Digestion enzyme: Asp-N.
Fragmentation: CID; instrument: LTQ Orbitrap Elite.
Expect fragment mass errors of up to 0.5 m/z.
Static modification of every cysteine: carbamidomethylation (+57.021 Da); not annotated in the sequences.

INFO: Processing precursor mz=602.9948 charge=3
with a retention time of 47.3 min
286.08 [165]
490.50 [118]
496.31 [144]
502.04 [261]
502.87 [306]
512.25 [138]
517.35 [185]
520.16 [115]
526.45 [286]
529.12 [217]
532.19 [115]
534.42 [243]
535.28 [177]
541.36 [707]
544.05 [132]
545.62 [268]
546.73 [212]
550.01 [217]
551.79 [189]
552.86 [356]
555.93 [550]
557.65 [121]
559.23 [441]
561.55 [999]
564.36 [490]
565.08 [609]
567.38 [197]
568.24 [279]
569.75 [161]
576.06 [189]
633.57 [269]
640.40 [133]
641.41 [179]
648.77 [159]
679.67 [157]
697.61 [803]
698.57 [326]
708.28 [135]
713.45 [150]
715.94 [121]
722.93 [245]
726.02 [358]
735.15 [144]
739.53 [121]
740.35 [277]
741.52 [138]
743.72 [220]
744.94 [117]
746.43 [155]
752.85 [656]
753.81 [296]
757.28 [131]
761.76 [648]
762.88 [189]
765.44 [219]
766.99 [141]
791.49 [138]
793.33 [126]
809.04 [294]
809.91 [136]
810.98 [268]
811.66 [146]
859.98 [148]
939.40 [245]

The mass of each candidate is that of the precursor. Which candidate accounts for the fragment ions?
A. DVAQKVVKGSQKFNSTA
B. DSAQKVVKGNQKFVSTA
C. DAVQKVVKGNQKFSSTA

C fits best. The matched b and y ions number 11 for A, 4 for B and 15 for C.

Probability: 99%
Peak identities: 512.25 y5, 640.40 y6, 939.40 y9, 534.42 y10^2+, 633.57 y12^2+, 697.61 y13^2+, 761.76 y14^2+, 810.98 y15^2+, 541.36 y15^3+, 565.08 y16^3+, 286.08 b3, 641.41 b6, 740.35 b7, 765.44 b14^2+, 809.04 b15^2+, 741.52 b7 13C